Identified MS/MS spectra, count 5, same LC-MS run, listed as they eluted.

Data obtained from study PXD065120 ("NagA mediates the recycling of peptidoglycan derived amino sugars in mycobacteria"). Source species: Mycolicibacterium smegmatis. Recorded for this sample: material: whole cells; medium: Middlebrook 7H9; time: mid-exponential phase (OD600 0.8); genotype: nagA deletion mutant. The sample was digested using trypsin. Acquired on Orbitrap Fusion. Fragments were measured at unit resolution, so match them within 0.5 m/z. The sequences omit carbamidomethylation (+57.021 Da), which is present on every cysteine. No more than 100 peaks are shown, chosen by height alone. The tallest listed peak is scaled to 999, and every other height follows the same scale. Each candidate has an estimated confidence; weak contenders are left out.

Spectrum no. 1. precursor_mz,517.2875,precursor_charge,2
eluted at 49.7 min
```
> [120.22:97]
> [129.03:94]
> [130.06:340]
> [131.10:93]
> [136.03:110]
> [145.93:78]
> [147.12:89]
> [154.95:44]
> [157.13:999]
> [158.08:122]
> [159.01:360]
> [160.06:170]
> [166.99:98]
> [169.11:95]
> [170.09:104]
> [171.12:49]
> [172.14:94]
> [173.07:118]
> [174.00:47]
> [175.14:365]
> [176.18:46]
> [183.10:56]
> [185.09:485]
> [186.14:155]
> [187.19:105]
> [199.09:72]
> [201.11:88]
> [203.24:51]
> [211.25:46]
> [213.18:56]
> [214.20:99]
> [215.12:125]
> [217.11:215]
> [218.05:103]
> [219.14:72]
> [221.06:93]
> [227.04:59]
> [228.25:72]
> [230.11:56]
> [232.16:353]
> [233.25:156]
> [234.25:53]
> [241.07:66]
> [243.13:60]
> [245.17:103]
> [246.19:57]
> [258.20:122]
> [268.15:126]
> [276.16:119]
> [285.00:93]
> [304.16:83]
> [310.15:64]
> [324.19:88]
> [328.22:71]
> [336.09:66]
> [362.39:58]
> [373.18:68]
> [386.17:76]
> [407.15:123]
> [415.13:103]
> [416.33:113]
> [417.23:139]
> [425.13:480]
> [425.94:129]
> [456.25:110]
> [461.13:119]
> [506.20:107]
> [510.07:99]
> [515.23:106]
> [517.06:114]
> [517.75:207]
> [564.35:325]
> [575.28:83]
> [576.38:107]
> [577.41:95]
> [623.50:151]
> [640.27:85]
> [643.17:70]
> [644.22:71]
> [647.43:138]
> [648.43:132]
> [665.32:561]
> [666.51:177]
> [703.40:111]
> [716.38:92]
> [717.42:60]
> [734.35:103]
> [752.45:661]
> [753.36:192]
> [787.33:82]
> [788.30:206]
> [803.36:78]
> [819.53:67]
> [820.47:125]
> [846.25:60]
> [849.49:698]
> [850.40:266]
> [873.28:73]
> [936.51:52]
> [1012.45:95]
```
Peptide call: ALPSTFIER [0.99]
Monoisotopic mass: 1032.5604 Da
Backbone bonds with an ion: 7 of 8
Precursor neutral mass: 1032.560 Da
Marked peaks:
175.14 → y1
304.16 → y2
417.23 → y3
564.35 → y4
665.32 → y5
752.45 → y6
849.49 → y7
425.13 → y7^2
185.09 → b2
734.35 → y6-18
157.13 → a2 or y1-18
120.22 → imm F
666.51 → y5+i
753.36 → y6+i
850.40 → y7+i

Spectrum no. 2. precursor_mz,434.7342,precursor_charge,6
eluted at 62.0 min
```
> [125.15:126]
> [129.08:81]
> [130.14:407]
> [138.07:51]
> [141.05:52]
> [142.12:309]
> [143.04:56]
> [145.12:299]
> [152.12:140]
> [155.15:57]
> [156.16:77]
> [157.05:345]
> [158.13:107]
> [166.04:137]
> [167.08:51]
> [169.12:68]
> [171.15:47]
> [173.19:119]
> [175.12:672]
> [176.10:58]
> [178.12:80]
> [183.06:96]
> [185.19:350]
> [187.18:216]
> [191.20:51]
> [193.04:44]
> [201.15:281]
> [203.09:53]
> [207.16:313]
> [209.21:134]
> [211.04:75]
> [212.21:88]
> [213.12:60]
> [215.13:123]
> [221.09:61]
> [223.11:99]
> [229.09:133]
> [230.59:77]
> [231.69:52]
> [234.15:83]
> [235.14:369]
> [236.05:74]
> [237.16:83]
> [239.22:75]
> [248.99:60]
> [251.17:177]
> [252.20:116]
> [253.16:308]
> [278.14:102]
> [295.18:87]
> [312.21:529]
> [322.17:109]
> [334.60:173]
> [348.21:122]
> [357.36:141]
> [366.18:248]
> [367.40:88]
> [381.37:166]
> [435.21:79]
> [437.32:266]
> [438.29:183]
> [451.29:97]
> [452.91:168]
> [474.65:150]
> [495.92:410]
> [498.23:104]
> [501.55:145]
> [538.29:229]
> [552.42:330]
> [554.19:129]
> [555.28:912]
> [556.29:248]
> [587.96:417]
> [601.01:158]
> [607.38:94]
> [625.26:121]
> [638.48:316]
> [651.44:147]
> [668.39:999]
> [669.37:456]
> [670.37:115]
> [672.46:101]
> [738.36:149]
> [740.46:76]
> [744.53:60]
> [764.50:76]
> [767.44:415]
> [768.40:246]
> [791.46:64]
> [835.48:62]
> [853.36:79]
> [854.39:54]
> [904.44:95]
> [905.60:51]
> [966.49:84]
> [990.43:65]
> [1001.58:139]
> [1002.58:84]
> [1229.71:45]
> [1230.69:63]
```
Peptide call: LTTALHDLASTHIDLPHVIGGEHR [0.99]
Monoisotopic mass: 2602.3616 Da
Backbone bonds with an ion: 12 of 23
Precursor neutral mass: 2602.362 Da
Marked peaks:
175.12 → y1
312.21 → y2
221.09 → y3^2
498.23 → y4
555.28 → y5
278.14 → y5^2
668.39 → y6
767.44 → y7
904.44 → y8
1001.58 → y9
1229.71 → y11
740.46 → y13^2
215.13 → b2
295.18 → y2-17
538.29 → y5-17
187.18 → a2
157.05 → y1-18 or y2^2
556.29 → y5+i
669.37 → y6+i
768.40 → y7+i
905.60 → y8+i
1002.58 → y9+i

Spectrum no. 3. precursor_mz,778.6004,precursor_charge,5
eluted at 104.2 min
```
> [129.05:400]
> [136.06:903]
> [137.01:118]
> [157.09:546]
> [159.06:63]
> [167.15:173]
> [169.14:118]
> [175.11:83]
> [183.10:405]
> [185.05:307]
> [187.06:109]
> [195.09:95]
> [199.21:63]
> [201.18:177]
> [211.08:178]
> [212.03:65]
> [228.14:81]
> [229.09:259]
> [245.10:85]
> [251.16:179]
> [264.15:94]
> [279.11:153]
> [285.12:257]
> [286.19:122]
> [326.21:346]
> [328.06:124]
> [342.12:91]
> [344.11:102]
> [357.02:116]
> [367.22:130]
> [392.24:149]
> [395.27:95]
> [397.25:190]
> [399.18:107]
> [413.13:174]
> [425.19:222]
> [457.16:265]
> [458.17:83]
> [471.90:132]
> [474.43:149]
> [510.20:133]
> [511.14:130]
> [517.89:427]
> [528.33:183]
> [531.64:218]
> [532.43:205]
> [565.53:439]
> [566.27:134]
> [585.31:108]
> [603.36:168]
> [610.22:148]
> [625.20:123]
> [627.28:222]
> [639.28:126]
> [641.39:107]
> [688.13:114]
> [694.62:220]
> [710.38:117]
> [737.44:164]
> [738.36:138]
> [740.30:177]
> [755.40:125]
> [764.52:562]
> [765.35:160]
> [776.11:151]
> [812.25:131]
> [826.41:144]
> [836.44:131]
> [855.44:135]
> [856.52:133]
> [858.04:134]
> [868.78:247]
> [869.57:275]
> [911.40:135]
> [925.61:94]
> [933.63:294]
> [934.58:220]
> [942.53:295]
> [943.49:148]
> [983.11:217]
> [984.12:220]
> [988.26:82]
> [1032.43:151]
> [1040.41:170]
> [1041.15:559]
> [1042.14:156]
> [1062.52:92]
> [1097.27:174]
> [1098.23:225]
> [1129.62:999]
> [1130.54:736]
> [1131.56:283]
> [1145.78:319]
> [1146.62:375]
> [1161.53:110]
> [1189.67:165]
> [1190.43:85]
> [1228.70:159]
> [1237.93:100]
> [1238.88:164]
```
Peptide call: GVQPMLDAVIDYLPSPLDVESVQGHVPGKEDEVISR [0.99]
Monoisotopic mass: 3887.9615 Da
Backbone bonds with an ion: 15 of 35
Precursor neutral mass: 3887.966 Da
Marked peaks:
175.11 → y1
474.43 → y4
603.36 → y5
1032.43 → y9
1129.62 → y10
565.53 → y10^2
1228.70 → y11
933.63 → y17^2
983.11 → y18^2
1097.27 → y20^2
1145.78 → y21^2
764.52 → y21^3
1237.93 → y23^2
157.09 → b2
285.12 → b3
812.25 → b8
911.40 → b9
245.10 → y2-17
585.31 → y5-18
129.05 → a2
136.06 → imm Y
1130.54 → y10+i

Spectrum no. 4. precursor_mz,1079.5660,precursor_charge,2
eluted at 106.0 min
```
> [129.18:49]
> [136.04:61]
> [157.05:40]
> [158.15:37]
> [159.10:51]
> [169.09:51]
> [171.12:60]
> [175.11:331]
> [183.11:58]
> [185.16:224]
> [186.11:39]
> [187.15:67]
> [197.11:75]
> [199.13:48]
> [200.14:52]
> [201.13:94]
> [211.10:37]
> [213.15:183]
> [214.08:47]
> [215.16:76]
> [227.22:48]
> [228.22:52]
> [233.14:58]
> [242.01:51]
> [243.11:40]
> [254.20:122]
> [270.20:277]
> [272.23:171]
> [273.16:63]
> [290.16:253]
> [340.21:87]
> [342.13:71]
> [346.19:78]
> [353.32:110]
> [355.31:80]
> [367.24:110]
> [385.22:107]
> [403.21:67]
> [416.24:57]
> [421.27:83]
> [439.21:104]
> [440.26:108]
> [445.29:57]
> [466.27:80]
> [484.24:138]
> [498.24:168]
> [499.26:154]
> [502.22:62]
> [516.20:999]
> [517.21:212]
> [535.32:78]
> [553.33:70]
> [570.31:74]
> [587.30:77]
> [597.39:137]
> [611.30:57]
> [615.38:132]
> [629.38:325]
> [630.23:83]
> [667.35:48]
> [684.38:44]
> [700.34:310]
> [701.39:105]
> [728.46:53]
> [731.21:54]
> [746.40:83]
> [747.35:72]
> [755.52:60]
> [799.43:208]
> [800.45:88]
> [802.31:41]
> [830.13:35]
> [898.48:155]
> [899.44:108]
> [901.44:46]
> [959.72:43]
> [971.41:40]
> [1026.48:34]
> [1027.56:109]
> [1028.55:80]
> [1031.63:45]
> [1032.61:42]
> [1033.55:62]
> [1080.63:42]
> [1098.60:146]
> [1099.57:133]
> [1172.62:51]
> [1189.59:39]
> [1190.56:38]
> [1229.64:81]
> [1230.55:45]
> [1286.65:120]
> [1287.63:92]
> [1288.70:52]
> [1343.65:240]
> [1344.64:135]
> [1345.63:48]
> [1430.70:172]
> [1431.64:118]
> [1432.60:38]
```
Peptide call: VLGLTMLSGGMAEVVALPEDR [0.99]
Monoisotopic mass: 2157.1174 Da
Backbone bonds with an ion: 17 of 20
Precursor neutral mass: 2157.117 Da
Marked peaks:
175.11 → y1
290.16 → y2
516.20 → y4
629.38 → y5
700.34 → y6
799.43 → y7
898.48 → y8
1027.56 → y9
1098.60 → y10
1229.64 → y11
1286.65 → y12
1343.65 → y13
1430.70 → y14
213.15 → b2
270.20 → b3
484.24 → b5
615.38 → b6
728.46 → b7
157.05 → y1-18
272.23 → y2-18
498.24 → y4-18
611.30 → y5-18
466.27 → b5-18
597.39 → b6-18
185.16 → a2
355.31 → a4
587.30 → a6
517.21 → y4+i
630.23 → y5+i
701.39 → y6+i
800.45 → y7+i
899.44 → y8+i
1028.55 → y9+i
1230.55 → y11+i
1287.63 → y12+i
1344.64 → y13+i
1431.64 → y14+i

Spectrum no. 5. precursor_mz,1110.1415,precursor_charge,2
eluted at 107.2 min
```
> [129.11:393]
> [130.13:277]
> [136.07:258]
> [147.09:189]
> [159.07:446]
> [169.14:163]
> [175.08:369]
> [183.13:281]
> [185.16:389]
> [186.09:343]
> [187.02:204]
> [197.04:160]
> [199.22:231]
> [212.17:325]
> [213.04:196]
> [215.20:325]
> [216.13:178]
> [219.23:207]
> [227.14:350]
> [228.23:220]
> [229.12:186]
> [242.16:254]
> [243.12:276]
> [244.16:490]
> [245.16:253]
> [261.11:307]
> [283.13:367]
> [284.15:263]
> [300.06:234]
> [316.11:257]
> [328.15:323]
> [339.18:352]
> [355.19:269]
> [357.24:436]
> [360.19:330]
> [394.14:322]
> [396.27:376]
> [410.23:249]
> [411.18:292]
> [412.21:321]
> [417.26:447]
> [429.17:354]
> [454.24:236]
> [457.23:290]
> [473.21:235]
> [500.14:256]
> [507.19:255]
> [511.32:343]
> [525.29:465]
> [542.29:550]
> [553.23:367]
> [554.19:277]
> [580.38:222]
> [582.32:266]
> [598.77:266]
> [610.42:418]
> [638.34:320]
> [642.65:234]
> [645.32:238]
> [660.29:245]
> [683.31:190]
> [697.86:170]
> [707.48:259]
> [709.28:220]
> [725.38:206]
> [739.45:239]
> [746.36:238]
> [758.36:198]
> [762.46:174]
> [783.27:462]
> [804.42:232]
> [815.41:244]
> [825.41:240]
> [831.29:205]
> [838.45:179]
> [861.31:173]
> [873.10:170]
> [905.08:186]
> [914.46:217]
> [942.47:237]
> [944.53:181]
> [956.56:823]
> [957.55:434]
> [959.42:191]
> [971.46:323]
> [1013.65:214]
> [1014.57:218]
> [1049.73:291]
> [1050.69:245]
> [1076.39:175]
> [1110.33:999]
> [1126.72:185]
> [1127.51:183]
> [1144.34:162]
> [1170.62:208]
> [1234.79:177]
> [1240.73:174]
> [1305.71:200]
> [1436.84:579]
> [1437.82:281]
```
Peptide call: GGALNEIKPVNLVVGLIDELR [0.99]
Monoisotopic mass: 2218.2685 Da
Backbone bonds with an ion: 11 of 20
Precursor neutral mass: 2218.268 Da
Marked peaks:
175.08 → y1
417.26 → y3
645.32 → y5
758.36 → y6
815.41 → y7
914.46 → y8
1013.65 → y9
1126.72 → y10
1240.73 → y11
1436.84 → y13
542.29 → b6
1305.71 → b13
638.34 → b7-17
783.27 → y14^2 or b8
1437.82 → y13+i